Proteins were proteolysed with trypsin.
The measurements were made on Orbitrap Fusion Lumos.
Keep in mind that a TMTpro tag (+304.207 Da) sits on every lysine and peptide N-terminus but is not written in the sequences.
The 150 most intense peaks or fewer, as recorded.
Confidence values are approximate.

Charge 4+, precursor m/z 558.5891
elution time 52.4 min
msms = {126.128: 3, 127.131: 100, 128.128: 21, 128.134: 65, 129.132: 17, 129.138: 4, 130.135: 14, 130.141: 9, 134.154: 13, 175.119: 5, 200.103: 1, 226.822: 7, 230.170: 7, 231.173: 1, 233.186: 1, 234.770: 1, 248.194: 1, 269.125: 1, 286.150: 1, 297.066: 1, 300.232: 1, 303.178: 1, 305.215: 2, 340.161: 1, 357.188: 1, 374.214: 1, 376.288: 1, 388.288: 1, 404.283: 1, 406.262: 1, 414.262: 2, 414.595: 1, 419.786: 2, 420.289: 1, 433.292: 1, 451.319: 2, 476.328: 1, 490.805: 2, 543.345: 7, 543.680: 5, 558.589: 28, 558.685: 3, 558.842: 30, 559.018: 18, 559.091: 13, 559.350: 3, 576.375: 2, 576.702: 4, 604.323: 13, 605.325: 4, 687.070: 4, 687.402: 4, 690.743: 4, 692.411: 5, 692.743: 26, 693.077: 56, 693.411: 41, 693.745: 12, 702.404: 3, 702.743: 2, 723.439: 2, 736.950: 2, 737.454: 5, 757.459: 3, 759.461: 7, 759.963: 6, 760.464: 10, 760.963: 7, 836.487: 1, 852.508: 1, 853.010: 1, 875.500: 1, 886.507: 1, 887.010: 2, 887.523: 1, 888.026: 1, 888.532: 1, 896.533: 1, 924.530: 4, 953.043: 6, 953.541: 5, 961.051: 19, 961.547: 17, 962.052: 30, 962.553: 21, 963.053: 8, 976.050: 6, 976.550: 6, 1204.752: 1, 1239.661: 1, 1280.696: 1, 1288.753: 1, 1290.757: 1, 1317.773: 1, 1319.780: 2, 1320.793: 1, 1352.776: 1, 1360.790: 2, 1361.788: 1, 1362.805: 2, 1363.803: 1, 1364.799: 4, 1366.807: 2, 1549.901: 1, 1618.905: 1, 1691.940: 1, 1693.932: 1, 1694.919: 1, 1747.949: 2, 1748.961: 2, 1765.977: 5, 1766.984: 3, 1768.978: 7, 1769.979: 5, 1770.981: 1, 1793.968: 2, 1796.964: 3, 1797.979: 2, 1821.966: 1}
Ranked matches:
- TKLEKDVMAQR, highly likely, 90%
PTMs: only the fixed ones | Formula: C79[13C]21H174N20[15N]6O27S | Monoisotopic mass: 2230.3289 Da | Mass error: -0.7 ppm | Matched intensity: 45% | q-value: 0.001 | Neutral mass: 2230.327 Da | Residues whose order the peaks leave open: E4-D6, V7-M8
Fragment ions:
m/z 175.119: y1
m/z 303.178: y2
m/z 374.214: y3
m/z 604.323: y5
m/z 1280.696: y8
m/z 406.262: b1
m/z 419.786: b2 2+
m/z 476.328: b3 2+
m/z 543.345: b6 3+
m/z 286.150: y2-NH3
m/z 357.188: y3-NH3
m/z 558.589: precursor 4+
m/z 305.215: cleaved tag
m/z 126.128: reporter
m/z 127.131: reporter
m/z 128.128: reporter
m/z 128.134: reporter
m/z 129.132: reporter
m/z 129.138: reporter
m/z 130.135: reporter
m/z 130.141: reporter
m/z 134.154: reporter
m/z 420.289: b2 2+ iso1
m/z 543.680: b6 3+ iso1
m/z 558.842: precursor 4+ iso1
m/z 559.091: precursor 4+ iso2
m/z 605.325: y5 iso1